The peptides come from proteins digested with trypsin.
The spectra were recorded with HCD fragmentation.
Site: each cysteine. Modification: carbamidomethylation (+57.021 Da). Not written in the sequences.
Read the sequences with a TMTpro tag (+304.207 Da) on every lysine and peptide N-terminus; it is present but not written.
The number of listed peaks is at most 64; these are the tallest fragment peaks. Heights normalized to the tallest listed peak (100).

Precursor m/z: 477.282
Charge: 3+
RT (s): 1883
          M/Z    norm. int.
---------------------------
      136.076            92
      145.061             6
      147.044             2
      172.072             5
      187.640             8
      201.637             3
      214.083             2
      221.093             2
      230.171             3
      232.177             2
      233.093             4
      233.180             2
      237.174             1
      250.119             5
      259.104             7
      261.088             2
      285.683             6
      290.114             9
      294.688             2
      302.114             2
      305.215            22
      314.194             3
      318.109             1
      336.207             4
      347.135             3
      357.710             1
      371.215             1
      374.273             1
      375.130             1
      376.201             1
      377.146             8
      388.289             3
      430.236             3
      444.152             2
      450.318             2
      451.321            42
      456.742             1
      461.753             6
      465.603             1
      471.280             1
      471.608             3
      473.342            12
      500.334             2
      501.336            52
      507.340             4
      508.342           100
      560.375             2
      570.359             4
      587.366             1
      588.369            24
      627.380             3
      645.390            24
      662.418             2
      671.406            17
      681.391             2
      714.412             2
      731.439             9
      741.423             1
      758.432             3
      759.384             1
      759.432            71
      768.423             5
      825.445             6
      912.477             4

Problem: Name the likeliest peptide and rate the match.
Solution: PVSGNYGK 0.99

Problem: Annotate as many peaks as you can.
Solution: y1 = 451.321 | y2 = 508.342 | y3 = 671.406 | y3 2+ = 336.207 | b2 = 501.336 | b3 = 588.369 | b4 = 645.390 | b5 = 759.432 | y4-NH3 = 768.423 | y5-NH3 = 825.445 | y6-NH3 = 912.477 | y6-NH3 2+ = 456.742 | b3-H2O = 570.359 | b4-H2O = 627.380 | b5-H2O = 741.423 | a1 = 374.273 | a2 = 473.342 | a3 = 560.375 | a5 = 731.439 | prec-H2O 3+ = 471.280 | prec-NH3 3+ = 471.608 | internal SG = 145.061 | internal GN = 172.072 | internal YG = 221.093 | internal SGN = 259.104 | imm Y = 136.076 | intact tag = 305.215

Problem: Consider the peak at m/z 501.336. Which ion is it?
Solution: Peak m/z 501.336 -> b2: the first 2 residues (PV), charge 1+.

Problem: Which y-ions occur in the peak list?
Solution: y1, y2 and y3.

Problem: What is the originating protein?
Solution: Eukaryotic translation initiation factor 3 subunit C (Eif3c, Q8R1B4), residues 26 to 33.